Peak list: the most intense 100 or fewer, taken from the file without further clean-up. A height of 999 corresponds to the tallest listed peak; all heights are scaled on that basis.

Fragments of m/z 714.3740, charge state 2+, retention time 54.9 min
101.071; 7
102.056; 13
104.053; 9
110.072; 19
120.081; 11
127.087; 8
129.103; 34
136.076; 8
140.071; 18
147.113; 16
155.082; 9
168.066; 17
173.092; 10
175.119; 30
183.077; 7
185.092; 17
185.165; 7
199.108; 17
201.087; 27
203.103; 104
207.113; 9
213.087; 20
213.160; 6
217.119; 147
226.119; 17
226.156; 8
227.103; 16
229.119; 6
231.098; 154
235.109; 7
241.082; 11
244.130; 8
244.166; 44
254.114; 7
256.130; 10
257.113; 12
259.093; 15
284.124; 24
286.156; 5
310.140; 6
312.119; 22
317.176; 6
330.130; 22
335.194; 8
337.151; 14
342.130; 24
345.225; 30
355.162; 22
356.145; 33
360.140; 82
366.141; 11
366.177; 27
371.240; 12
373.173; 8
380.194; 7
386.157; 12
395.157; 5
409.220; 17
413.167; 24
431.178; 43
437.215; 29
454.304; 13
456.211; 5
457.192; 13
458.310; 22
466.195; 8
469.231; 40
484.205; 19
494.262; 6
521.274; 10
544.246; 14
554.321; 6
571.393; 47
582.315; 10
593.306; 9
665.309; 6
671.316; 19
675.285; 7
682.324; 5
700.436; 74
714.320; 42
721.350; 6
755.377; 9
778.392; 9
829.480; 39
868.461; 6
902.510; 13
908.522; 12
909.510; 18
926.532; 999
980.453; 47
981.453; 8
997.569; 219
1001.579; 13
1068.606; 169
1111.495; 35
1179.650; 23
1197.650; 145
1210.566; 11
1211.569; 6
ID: TEEAAPEELIGLR - 99%
Modified residues: none
Theoretical neutral mass: 1426.7304 Da
Error: +2.2 ppm
Matched intensity: 71%
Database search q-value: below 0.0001
Source protein: CobW/P47K family protein (FUT82_05620, A0A0B7GWV0)
Protein positions: 150-162
Neutral mass: 1426.733 Da
Fragment ions: 175.119 y1; 345.225 y3; 458.310 y4; 571.393 y5; 700.436 y6; 829.480 y7; 926.532 y8; 997.569 y9; 1068.606 y10; 1197.650 y11; 231.098 b2; 360.140 b3; 431.178 b4; 908.522 y8-H2O; 909.510 y8-NH3; 213.087 b2-H2O; 342.130 b3-H2O; 413.167 b4-H2O; 484.205 b5-H2O; 203.103 a2; 173.092 int EA-CO; 183.077 int EA-H2O; 199.108 int PE-CO; 201.087 int EA; 227.103 int PE; 241.082 int EE-H2O; 259.093 int EE; 312.119 int EEA-H2O; 330.130 int EEA; 356.145 int PEE; 469.231 int PEEL; 582.315 int PEELI; 102.056 immonium E

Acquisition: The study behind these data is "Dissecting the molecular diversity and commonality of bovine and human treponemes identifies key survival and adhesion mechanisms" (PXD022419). Enzyme used for proteolysis: trypsin. Spectrometer: Q Exactive.